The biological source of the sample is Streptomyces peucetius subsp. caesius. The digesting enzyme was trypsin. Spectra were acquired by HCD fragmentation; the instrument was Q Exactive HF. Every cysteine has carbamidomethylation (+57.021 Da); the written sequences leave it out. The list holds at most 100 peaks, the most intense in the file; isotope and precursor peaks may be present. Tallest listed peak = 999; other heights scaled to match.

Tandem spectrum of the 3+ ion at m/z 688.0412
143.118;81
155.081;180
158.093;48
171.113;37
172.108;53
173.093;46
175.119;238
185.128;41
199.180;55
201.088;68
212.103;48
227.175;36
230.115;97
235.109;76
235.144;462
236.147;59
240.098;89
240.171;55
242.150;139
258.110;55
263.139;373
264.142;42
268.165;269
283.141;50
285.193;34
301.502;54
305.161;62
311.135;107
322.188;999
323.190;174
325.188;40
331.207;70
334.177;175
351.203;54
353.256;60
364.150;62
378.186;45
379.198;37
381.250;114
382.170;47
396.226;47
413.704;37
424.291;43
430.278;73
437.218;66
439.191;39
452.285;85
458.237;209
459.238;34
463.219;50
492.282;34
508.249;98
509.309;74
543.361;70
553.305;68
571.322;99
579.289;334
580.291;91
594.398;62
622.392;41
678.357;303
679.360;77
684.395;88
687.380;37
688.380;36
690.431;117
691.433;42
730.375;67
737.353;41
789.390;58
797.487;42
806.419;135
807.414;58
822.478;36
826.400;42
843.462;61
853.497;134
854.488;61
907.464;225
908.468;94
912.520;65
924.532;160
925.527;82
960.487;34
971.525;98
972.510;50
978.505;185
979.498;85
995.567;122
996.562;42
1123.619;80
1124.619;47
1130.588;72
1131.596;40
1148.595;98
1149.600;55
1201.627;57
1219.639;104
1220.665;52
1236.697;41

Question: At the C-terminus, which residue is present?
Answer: R (arginine).

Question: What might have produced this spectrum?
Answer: EQAAGLNAALQAAYFIVGVR
Probability correct: 0.99

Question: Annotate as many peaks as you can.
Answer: 175.119: y1; 331.207: y3; 430.278: y4; 543.361: y5; 690.431: y6; 853.497: y7; 924.532: y8; 995.567: y9; 1123.619: y10; 1236.697: y11; 258.110: b2; 826.400: b9; 158.093: y1-NH3; 240.098: b2-H2O; 311.135: b3-H2O; 382.170: b4-H2O; 439.191: b5-H2O; 737.353: b8-H2O; 230.115: a2; 691.433: y6 M+1; 925.527: y8 M+1; 996.562: y9 M+1; 1124.619: y10 M+1
Probable second peptide in the scan: LIGDLTTPVGALDLLLPGER (3+), giving 227.175: b2; 458.237: y4; 571.322: y5; 797.487: y7; 912.520: y8